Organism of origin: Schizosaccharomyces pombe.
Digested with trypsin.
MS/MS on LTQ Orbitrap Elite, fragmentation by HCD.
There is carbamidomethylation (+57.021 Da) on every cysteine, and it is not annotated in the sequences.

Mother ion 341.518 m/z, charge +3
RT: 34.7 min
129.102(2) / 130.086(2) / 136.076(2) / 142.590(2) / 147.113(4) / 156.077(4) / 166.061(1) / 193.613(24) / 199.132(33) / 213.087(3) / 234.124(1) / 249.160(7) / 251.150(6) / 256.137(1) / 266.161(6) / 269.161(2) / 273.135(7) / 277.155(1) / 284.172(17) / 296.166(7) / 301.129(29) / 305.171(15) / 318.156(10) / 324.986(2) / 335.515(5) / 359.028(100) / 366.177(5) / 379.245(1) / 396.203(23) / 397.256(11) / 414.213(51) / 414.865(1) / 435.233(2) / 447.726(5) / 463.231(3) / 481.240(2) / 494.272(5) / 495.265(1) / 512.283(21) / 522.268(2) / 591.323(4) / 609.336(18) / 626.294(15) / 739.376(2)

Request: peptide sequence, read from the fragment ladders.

Charge 3+ and m/z 341.518 put the neutral mass of the precursor at 1021.532 Da.

y series, reading in from the C-terminus, initial value water plus a proton (19.018):
y1 147.113: +128.095 = K
y2 284.172: +137.059 = H
y3 397.256: +113.084 = L/I
y4 512.283: +115.027 = D
y5 609.336: +97.053 = P
Step from the last y ion to MH+: 413.20 = unidentified residues

b series, read from the N-terminus, starting from a proton (1.007):
b2 301.129: +300.122 = a gap that may be H + Y, or N + W (this step gives no order)
b3 414.213: +113.084 = L/I
b5 626.294: +212.081 = a gap that may be D + P (this step gives no order)
b6 739.376: +113.082 = L/I
From the last b ion up to MH+ less water: 265.15 = a gap that may be H + K (this step gives no order)

From these steps alone: [300.122 Da]LPDLHK. Read L as L or I.

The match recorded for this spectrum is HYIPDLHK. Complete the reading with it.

HY weighs 300.122, for the gap of 300.122.
Calculated mass 1021.535 Da; observed 1021.532 Da.

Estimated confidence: confident
Peaks accounted for:
b3	414.213
y3^2	199.132
b2	301.129
b3-18	396.203
y4	512.283
y5	609.336
y2	284.172
y5^2	305.171
b5	626.294
y3	397.256
a2	273.135
y5-18^2	296.166
YI-28 internal	249.160
LH internal	251.150
y2-18	266.161
p-18^3	335.515
y4-18	494.272
DLH internal	366.177
y1	147.113
y5-18	591.323
PDLH internal	463.231
PD internal	213.087
y2^2	142.590
y1-17	130.086
imm Y	136.076
y1-18	129.102
b6	739.376
YI internal	277.155
b4^2	256.137
y3-18	379.245